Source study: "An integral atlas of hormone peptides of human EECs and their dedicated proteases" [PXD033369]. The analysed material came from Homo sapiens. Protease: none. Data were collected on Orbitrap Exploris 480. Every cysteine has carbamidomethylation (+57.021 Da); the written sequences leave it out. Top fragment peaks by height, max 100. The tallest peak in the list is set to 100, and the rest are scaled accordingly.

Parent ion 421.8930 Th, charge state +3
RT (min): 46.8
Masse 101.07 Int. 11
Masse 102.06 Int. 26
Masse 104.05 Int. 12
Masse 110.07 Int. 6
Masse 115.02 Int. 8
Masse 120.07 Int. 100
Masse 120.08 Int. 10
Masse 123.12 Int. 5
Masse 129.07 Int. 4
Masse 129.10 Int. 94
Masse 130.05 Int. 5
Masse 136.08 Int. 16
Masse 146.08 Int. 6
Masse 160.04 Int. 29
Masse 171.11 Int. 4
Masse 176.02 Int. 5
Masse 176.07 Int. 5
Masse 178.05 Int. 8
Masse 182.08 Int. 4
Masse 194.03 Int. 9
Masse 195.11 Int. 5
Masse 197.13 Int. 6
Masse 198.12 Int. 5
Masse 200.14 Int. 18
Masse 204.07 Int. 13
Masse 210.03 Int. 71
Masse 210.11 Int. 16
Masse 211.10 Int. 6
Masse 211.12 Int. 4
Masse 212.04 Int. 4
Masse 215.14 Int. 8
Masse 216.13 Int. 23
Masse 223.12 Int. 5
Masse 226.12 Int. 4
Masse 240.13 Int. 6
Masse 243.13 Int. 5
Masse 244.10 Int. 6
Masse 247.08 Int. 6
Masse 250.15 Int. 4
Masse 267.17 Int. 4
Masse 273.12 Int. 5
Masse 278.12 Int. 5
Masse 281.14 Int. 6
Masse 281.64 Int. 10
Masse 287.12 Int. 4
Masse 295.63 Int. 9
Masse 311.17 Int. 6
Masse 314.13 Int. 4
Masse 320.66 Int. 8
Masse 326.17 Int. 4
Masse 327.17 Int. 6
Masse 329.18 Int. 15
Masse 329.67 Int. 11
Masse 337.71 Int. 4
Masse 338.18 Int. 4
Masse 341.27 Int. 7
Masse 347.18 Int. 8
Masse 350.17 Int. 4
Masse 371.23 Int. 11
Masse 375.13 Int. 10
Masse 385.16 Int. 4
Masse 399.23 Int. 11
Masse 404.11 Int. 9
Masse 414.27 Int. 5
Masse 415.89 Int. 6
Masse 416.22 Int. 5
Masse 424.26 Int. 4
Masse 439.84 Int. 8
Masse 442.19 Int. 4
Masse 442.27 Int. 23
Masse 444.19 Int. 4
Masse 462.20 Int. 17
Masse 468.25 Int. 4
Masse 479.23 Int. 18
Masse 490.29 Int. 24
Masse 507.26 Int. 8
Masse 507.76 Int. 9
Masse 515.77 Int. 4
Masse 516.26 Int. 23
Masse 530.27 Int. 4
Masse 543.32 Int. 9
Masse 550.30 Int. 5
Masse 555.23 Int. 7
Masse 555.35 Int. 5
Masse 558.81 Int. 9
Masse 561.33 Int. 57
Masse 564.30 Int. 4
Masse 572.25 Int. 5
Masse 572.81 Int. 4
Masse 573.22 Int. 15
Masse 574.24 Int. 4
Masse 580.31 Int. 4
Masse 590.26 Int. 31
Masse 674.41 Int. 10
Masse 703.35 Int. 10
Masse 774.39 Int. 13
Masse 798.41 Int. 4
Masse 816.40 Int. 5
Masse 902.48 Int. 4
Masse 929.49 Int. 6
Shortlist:
  SKMDQLAKELT	almost certain, 99%
Molecular formula: C53H94N14O19S
Calculated mass: 1262.6540 Da
Precursor error: +2.5 ppm
Intensity explained: 46%
Backbone bonds with an ion: 9 of 10
Protein's organism: Homo sapiens
Observed mass: 1262.657 Da
Residues the ladder does not order: S1-K2
Explained peaks:
y1: 120.07
y5: 561.33
b5: 590.26
y1-H2O: 102.06
y4: 490.29
b2: 216.13
b9^2+: 516.26
LAKE internal: 442.27
b4: 462.20
AKE internal: 329.18
b7: 774.39
imm. M: 104.05
imm. Q: 101.07
KEL internal: 371.23
b6: 703.35
y6: 674.41
y5-H2O: 543.32
b9-NH3^2+: 507.76
b5^2+: 295.63
b9-H2O^2+: 507.26
y2-H2O: 215.14
b3: 347.18
prec-H2O^3+: 415.89
AKE-H2O internal: 311.17
b5-H2O: 572.25
prec-NH3^3+: 416.22
b2-H2O: 198.12
b10^2+: 572.81
b4-H2O: 444.19
b5-NH3^2+: 287.12
y9-H2O^2+: 515.77
b10-NH3^2+: 564.30
b8: 902.48
y10-NH3^2+: 580.31
y6^2+: 337.71